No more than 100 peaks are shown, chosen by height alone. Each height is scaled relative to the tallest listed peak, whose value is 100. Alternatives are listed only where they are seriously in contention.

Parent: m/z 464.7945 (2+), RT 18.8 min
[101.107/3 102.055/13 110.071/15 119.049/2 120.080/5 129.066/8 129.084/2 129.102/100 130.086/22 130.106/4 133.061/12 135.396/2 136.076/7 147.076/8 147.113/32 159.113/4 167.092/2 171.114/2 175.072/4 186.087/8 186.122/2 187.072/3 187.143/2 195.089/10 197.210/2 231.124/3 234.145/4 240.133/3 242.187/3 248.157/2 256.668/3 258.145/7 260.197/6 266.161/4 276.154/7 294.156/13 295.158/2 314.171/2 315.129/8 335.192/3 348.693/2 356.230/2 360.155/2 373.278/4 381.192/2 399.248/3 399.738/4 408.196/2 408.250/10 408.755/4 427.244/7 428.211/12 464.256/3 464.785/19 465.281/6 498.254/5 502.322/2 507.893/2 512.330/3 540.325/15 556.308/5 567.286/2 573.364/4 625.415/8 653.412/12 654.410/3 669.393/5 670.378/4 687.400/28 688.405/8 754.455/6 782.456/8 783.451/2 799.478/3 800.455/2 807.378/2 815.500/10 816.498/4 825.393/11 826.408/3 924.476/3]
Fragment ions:
- y1 +K, 147.11
- y2 +I, 260.20
- y3 +L, 373.28
- y4 +E, 502.32
- y5 +A, 573.36
- y6 +N, 687.40
- y7 +K, 815.50
- y7^2+, 408.25
- b2 +IK, 242.19
- b3 +N, 356.23
- b5 +AE, 556.31
- b6 +L, 669.39
- y1-18, 129.10
- y1-17, 130.09
- y6-17, 670.38
- y7-18^2+, 399.25
- y7-17^2+, 399.74
- int. AEL, 314.17
- int. NAE, 315.13
- int. NAEL, 428.21
- imm K, 101.11
- imm E, 102.06
- y1-18 isotope, 130.11
- y7^2+ isotope, 408.76
- y6 isotope, 688.41
- y7 isotope, 816.50
First choice: IKNAELIK
Certainty: near certain
PTMs: none | Chemical formula: C42H77N11O12 | Precursor error: -0.9 ppm
Probable second peptide in the scan: SSVGHVPTEYTSK (3+), giving b2 175.07, y2 234.15, y3 335.19, y4 498.25, b6 567.29, y7 825.39

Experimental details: Sample details: organism: Plasmodium falciparum. Protease: trypsin. Fragmentation used: HCD.